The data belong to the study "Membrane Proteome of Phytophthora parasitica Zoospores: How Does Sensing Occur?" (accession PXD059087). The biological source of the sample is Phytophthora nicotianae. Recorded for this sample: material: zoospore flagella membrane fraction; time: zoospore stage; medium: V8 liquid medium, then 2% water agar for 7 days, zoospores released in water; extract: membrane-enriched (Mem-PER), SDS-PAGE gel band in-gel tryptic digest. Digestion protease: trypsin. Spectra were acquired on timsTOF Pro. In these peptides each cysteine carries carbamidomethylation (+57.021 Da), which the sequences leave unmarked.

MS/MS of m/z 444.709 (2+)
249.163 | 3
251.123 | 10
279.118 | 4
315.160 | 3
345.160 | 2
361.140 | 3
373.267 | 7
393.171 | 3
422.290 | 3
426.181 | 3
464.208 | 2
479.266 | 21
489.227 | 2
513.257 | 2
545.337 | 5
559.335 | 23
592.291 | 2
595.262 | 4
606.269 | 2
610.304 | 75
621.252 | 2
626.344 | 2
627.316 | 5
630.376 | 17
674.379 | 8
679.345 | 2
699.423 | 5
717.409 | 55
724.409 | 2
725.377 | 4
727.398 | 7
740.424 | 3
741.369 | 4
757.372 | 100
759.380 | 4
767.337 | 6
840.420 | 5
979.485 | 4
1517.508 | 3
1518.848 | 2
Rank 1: MFMFNAK (prob. 95%)
Calculated monoisotopic mass: 887.4034 Da
Matched intensity: 51%
Backbone bonds with an ion: 3 of 6
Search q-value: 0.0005
Observed mass: 887.403 Da
Residues whose order the peaks leave open: F4-K7
Peak annotations:
ion	m/z
y4+	479.266
y5+	610.304
y6+	757.372
b2+	279.118
y3-NH3+	315.160
a2+	251.123